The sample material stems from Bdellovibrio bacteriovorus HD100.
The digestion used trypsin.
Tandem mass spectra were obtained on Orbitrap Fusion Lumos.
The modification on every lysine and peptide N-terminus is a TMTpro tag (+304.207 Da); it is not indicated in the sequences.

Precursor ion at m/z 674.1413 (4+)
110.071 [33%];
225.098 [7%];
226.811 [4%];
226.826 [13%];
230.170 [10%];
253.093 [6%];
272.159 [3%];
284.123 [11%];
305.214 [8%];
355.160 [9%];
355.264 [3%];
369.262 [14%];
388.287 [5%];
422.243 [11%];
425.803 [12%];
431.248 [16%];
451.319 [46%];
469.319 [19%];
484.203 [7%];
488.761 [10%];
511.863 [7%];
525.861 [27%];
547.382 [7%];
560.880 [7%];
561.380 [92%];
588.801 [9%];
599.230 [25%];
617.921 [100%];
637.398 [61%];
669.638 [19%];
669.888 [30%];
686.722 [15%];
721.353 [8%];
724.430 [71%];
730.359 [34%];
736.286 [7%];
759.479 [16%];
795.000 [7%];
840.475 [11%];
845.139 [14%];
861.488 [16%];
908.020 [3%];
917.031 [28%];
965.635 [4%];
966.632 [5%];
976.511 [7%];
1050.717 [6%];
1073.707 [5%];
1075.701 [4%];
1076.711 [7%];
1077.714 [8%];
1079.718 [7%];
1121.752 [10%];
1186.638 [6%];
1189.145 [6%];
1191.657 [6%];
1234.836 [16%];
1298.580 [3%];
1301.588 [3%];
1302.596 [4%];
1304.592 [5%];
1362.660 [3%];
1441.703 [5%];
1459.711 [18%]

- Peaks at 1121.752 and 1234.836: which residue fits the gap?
  Gap: 113.084 | Match: leucine or isoleucine (L/I) | Residue mass: 113.084

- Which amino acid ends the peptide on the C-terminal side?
  K = lysine.

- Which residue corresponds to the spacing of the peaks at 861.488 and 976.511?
  The observed gap, 115.023, agrees with the residue mass of aspartate (D), 115.027.

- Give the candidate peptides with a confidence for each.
  KISLALPGEAEDHSWK - 99%

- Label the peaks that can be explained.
  110.071: immonium H | 225.098: int HS | 253.093: int DH | 272.159: int SLA | 284.123: int PGE | 305.214: cleaved tag | 355.160: int PGEA | 369.262: b1^2 | 422.243: y4-H2O^2 | 425.803: b2^2 | 431.248: y4^2 | 451.319: y1 | 469.319: b3^2 | 484.203: int PGEAE | 488.761: y5^2 | 525.861: b4^2 | 561.380: b5^2 | 588.801: y7^2 | 599.230: int PGEAED | 617.921: b6^2 | 637.398: y2 | 669.638: p-H2O^4 | 669.888: p-NH3^4 | 721.353: y10-H2O^2 | 724.430: y3 | 730.359: y10^2 | 759.479: b9^2 | 795.000: b10^2 | 861.488: y4 | 908.020: b12-H2O^2 | 917.031: b12^2 | 976.511: y5 | 1050.717: b4 | 1121.752: b5 | 1234.836: b6 | 1362.660: y9 | 1441.703: y10-H2O | 1459.711: y10

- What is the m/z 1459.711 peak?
  m/z: 1459.711 | Ion: y10 | Description: the last 10 residues (PGEAEDHSWK), charge 1+

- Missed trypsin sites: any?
  1, located after K1.